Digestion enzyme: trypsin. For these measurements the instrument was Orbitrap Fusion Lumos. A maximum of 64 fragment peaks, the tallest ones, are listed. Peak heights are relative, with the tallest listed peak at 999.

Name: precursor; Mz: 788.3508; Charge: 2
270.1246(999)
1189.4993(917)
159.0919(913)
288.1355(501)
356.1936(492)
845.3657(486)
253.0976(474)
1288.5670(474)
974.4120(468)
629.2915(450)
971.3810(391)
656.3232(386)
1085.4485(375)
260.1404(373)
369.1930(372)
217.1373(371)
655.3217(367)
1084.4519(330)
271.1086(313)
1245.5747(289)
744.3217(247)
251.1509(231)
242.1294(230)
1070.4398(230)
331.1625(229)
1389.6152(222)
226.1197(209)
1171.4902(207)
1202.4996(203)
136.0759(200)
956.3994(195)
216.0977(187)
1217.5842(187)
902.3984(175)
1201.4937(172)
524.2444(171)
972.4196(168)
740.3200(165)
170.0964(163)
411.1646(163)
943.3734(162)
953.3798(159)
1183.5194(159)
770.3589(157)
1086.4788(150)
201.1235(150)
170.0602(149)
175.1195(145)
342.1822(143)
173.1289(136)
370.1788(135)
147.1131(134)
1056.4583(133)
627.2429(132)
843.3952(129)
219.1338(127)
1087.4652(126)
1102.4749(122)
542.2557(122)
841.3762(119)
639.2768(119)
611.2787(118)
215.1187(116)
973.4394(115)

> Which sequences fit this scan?
* WTVSQETDSGEHLS (99%)

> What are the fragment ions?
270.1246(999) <b2-H2O>
1189.4993(917) <y11>
159.0919(913) <imm W>
288.1355(501) <b2>
356.1936(492) <y3>
845.3657(486) <y8>
253.0976(474) <n/a>
1288.5670(474) <y12>
974.4120(468) <y9>
629.2915(450) <y6>
971.3810(391) <n/a>
656.3232(386) <n/a>
1085.4485(375) <y10-NH3>
260.1404(373) <a2>
369.1930(372) <b3-H2O>
217.1373(371) <n/a>
655.3217(367) <n/a>
1084.4519(330) <y10-H2O>
271.1086(313) <n/a>
1245.5747(289) <n/a>
744.3217(247) <y7>
251.1509(231) <internal HL>
242.1294(230) <n/a>
1070.4398(230) <n/a>
331.1625(229) <n/a>
1389.6152(222) <y13>
226.1197(209) <n/a>
1171.4902(207) <y11-H2O>
1202.4996(203) <b11-H2O>
136.0759(200) <n/a>
956.3994(195) <y9-H2O>
216.0977(187) <internal SQ>
1217.5842(187) <n/a>
902.3984(175) <n/a>
1201.4937(172) <n/a>
524.2444(171) <y5-H2O>
972.4196(168) <n/a>
740.3200(165) <n/a>
170.0964(163) <n/a>
411.1646(163) <internal SGEH>
943.3734(162) <n/a>
953.3798(159) <n/a>
1183.5194(159) <n/a>
770.3589(157) <n/a>
1086.4788(150) <n/a>
201.1235(150) <y2-H2O>
170.0602(149) <n/a>
175.1195(145) <n/a>
342.1822(143) <n/a>
173.1289(136) <n/a>
370.1788(135) <n/a>
147.1131(134) <n/a>
1056.4583(133) <n/a>
627.2429(132) <n/a>
843.3952(129) <n/a>
219.1338(127) <y2>
1087.4652(126) <n/a>
1102.4749(122) <y10>
542.2557(122) <y5>
841.3762(119) <n/a>
639.2768(119) <n/a>
611.2787(118) <y6-H2O>
215.1187(116) <n/a>
973.4394(115) <n/a>

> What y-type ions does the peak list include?
y2, y3, y5, y6, y7, y8, y9, y10, y11, y12 and y13.

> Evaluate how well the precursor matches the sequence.
That is an error of +1.4 ppm, since the calculated m/z is 788.3497.

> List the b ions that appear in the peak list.
b2.